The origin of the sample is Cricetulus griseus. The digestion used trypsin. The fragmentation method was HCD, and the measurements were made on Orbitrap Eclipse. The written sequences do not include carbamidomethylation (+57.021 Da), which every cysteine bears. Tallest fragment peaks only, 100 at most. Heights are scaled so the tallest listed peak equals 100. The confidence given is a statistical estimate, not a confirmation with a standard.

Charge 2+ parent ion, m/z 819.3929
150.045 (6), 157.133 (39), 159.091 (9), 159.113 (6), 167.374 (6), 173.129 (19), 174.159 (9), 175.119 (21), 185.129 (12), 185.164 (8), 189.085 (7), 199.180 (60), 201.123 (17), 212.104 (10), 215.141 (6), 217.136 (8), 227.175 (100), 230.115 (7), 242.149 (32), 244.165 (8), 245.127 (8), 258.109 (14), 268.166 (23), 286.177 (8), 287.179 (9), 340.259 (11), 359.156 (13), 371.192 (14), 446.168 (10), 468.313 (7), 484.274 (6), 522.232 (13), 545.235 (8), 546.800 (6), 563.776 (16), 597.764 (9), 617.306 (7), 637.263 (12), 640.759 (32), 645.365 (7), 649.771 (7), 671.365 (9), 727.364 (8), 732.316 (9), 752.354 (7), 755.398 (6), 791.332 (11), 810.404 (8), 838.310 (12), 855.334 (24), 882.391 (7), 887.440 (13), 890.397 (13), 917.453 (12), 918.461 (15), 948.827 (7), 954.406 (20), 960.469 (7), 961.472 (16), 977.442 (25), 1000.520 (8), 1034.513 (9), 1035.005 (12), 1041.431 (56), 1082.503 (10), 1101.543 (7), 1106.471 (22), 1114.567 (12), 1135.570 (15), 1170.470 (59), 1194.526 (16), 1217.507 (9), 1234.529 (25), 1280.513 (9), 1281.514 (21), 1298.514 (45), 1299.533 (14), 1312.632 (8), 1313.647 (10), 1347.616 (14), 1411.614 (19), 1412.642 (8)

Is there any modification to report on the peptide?
Yes. What should be reported: dioxidation on W8 and oxidation on M12.

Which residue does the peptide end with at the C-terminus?
R (arginine).

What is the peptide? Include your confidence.
LLIQESVW[Dioxidation]DEAM[Oxidation]R, 0.90

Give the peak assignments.
175.12: y1
522.23: y4
637.26: y5
855.33: y6
954.41: y7
1041.43: y8
1170.47: y9
1298.51: y10
649.77: y10++
1411.61: y11
227.18: b2
340.26: b3
468.31: b4
791.33: y6-CH4SO
838.31: y6-NH3
890.40: y7-CH4SO
1106.47: y9-CH4SO
1234.53: y10-CH4SO
1280.51: y10-H2O
1281.51: y10-NH3
640.76: y10-H2O++
1347.62: y11-CH4SO
199.18: a2
230.12: internal QE-CO
242.15: internal IQ
258.11: internal QE
371.19: internal IQE
484.27: internal LIQE
159.09: W immonium

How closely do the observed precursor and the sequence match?
The calculated value is m/z 819.3956, and the resulting error is -3.3 ppm.

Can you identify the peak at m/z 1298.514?
That's y10 at m/z 1298.514, in other words the last 10 residues (QESVWDEAMR), charge 1+.

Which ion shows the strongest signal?
m/z 227.175 represents b2, namely the first 2 residues (LL), charge 1+.

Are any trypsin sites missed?
None present.